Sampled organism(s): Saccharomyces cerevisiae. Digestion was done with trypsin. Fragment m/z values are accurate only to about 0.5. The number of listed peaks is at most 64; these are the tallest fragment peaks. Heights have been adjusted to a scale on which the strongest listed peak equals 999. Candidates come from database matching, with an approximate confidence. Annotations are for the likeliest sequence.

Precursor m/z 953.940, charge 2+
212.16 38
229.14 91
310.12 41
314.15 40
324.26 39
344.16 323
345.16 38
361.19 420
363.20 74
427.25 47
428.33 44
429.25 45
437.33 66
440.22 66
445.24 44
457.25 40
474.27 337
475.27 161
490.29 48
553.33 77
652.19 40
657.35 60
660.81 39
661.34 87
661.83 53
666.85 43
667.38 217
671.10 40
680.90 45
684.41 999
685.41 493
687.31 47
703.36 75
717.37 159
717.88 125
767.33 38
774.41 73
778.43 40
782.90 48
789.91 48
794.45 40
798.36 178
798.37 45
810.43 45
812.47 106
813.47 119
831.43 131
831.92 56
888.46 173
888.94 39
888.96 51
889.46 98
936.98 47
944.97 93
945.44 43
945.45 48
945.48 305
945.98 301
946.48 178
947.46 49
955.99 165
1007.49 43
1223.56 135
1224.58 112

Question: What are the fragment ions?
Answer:
y2-H2O: 229.14
y3-NH3: 344.16
y3: 361.19
b4-H2O: 427.25
b4: 445.24
y4-NH3: 457.25
y4: 474.27
b6: 661.34
y6-NH3: 667.38
y6: 684.41
y6 13C: 685.41
b13++: 717.37
y7-H2O: 794.45
b7: 798.36
y7: 812.47
precursor-H2O++: 944.97
b11: 1223.56
b11 13C: 1224.58

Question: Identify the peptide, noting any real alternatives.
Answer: TDIDSEHPEAQPLLNNN (confidence 0.99)

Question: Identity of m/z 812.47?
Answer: The peak at m/z 812.47 comes from y7, that is, the last 7 residues (QPLLNNN), charge 1+.

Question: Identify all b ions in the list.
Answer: b4, b6, b7, b11 and b13.

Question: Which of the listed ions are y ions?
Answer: y3, y4, y6 and y7.

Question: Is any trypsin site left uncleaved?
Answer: No missed cleavages.